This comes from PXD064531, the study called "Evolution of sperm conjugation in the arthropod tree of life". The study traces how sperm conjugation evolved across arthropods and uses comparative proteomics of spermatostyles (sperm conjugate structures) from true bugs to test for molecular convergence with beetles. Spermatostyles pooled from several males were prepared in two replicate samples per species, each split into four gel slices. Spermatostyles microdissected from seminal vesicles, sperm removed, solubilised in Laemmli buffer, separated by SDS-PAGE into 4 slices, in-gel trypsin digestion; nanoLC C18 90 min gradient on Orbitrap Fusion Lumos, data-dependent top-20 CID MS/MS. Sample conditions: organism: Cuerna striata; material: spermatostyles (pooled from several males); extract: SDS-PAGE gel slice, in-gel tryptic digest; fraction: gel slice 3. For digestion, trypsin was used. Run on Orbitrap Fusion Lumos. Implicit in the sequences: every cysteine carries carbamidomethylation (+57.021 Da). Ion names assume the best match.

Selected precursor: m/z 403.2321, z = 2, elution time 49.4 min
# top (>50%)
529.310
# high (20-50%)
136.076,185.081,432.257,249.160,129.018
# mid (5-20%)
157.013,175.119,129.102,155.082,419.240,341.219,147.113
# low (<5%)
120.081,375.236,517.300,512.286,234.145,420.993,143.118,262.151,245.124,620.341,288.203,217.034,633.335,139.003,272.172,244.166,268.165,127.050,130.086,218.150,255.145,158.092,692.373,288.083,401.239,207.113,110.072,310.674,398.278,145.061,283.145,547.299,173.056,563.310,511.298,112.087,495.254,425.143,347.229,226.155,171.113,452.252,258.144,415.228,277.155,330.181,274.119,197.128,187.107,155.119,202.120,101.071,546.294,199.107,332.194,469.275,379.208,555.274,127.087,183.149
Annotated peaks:
- 175.119: y1
- 262.151: y2
- 375.236: y3
- 432.257: y4
- 529.310: y5
- 692.373: y6
- 277.155: b2
- 158.092: y1-NH3
- 245.124: y2-NH3
- 415.228: y4-NH3
- 511.298: y5-H2O
- 512.286: y5-NH3
- 249.160: a2
- 127.087: internal PG-CO
- 143.118: internal GI-CO
- 155.082: internal PG
- 171.113: internal GI
- 258.144: internal GIS
- 268.165: internal PGI
- 112.087: Imm-R-NH3
- 136.076: Imm-Y
Interpretation: LYPGISR
Reliability: 99%
Modified residues: none
Calculated mass: 804.4494 Da
Order not shown by the fragments: none